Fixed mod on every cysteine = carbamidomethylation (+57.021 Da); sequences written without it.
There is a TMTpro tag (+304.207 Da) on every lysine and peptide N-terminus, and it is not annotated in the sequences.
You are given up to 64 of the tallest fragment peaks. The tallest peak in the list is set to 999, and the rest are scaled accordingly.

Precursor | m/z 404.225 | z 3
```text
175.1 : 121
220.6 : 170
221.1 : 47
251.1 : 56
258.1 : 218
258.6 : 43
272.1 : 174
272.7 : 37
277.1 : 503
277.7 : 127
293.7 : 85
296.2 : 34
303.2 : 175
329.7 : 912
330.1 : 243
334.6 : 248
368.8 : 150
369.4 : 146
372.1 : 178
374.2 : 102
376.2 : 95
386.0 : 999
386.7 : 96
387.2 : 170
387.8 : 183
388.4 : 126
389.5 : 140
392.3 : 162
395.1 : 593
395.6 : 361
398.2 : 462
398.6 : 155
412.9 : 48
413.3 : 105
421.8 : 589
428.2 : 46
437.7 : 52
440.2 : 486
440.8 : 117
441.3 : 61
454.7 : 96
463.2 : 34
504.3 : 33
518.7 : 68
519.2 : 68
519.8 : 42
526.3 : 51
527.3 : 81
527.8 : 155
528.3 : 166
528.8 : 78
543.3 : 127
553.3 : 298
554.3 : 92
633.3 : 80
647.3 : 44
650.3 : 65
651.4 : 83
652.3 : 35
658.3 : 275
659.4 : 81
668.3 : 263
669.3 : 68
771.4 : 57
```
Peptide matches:
#1 THDLHQR (0.99)
Theoretical neutral mass: 1209.6539 Da
Bonds covered: 5 of 6
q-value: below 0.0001
From protein: Putative acyl-CoA dehydrogenase (KY5_0787c, A0A291Q2U4)
Position in protein: 261-267
Species: Streptomyces formicae
Precursor neutral mass: 1209.653 Da
Order taken from the database: T1-H2
Assignments: 175.1 y_1, 220.6 y_3++, 272.1 b_2++, 277.1 y_4++, 303.2 y_2, 329.7 b_3++, 334.6 y_5++, 386.0 b_4++, 398.2 precursor-H2O+++, 440.2 y_3, 454.7 b_5++, 543.3 b_2, 553.3 y_4, 554.3 y_4 iso1, 658.3 b_3, 659.4 b_3 iso1, 668.3 y_5, 669.3 y_5 iso1, 771.4 b_4

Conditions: The sample derives from Streptomyces formicae. Conditions of this sample: material: whole-cell biomass; medium: SFM agar; time: 5 days growth. The peptides result from digestion with trypsin. MS/MS on Orbitrap Eclipse, fragmentation by CID. The fragment scans are low resolution (about ±0.5 m/z).